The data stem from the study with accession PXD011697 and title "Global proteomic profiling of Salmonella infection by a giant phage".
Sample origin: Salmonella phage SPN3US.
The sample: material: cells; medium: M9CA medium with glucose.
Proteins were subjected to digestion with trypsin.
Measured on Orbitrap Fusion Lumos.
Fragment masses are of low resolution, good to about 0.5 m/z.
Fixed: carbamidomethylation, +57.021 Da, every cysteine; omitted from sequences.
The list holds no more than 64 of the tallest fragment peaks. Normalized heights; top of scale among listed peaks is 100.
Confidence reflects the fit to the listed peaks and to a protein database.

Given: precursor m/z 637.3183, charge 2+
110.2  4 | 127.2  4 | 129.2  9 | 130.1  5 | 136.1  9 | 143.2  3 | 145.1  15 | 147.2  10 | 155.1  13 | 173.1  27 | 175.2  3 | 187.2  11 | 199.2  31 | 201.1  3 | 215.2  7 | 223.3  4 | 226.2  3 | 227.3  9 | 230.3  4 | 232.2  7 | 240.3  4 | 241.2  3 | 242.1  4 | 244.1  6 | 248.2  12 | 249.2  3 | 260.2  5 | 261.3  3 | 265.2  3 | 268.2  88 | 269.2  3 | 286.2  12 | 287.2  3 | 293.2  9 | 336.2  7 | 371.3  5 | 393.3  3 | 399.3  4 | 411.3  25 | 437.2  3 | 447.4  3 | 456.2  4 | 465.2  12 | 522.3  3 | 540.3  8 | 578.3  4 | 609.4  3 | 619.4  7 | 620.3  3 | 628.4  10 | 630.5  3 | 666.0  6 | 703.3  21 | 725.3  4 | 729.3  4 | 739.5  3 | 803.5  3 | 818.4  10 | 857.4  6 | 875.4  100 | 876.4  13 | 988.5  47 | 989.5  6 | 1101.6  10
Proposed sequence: ATLIGDYEYTK
Posterior probability: 99%
Elemental formula: C58H88N12O20; Calculated mass: 1272.6238 Da; Explained intensity: 70%; Backbone bonds with an ion: 9 of 10; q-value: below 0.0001; Observed mass: 1272.622 Da
Fragment matches:
110.2  4 (n/a) | 127.2  4 (n/a) | 129.2  9 (y1-18) | 130.1  5 (n/a) | 136.1  9 (imm(Y)) | 143.2  3 (n/a) | 145.1  15 (a2) | 147.2  10 (y1) | 155.1  13 (b2-18) | 173.1  27 (b2) | 175.2  3 (n/a) | 187.2  11 (n/a) | 199.2  31 (n/a) | 201.1  3 (n/a) | 215.2  7 (n/a) | 223.3  4 (n/a) | 226.2  3 (n/a) | 227.3  9 (n/a) | 230.3  4 (y2-18) | 232.2  7 (n/a) | 240.3  4 (n/a) | 241.2  3 (n/a) | 242.1  4 (n/a) | 244.1  6 (n/a) | 248.2  12 (y2) | 249.2  3 (n/a) | 260.2  5 (n/a) | 261.3  3 (n/a) | 265.2  3 (n/a) | 268.2  88 (b3-18) | 269.2  3 (n/a) | 286.2  12 (b3) | 287.2  3 (n/a) | 293.2  9 (n/a) | 336.2  7 (n/a) | 371.3  5 (a4) | 393.3  3 (y3-18) | 399.3  4 (b4) | 411.3  25 (y3) | 437.2  3 (n/a) | 447.4  3 (n/a) | 456.2  4 (b5) | 465.2  12 (n/a) | 522.3  3 (y4-18) | 540.3  8 (y4) | 578.3  4 (n/a) | 609.4  3 (n/a) | 619.4  7 (n/a) | 620.3  3 (n/a) | 628.4  10 (prec-18^2+) | 630.5  3 (n/a) | 666.0  6 (n/a) | 703.3  21 (y5) | 725.3  4 (n/a) | 729.3  4 (n/a) | 739.5  3 (n/a) | 803.5  3 (n/a) | 818.4  10 (y6) | 857.4  6 (y7-18) | 875.4  100 (y7) | 876.4  13 (y7 13C) | 988.5  47 (y8) | 989.5  6 (y8 13C) | 1101.6  10 (y9)